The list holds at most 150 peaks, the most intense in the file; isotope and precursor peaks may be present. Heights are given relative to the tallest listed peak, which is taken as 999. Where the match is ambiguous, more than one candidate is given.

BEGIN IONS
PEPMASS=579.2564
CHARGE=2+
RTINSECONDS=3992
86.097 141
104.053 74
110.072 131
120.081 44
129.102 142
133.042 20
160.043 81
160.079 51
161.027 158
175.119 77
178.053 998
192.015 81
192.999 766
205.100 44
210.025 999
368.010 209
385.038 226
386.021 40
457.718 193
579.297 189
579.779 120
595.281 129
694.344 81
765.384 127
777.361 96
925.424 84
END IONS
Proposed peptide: MTC[+57.0215]AVAYGER (confidence 0.90)
PTMs: carbamidomethylation on C3
Theoretical neutral mass: 1156.5005 Da
Matched intensity: 12%
Bond coverage: 5 of 9
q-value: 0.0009
Assigned peaks: y1 175.119, y5 595.281, y6 694.344, y7 765.384, y8 925.424, a2 205.100, immonium M 104.053, immonium C(cam) 133.042

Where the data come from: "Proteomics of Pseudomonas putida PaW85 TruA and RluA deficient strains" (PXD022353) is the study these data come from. The sample derives from Pseudomonas putida KT2440. Sample conditions: strain: PaW85 (KT2440 isogenic); material: whole cells; genotype: rluA deletion; medium: M9 glucose + casamino acids; time: mid-log phase. Digestion was done with trypsin. MS instrument: LTQ Orbitrap XL.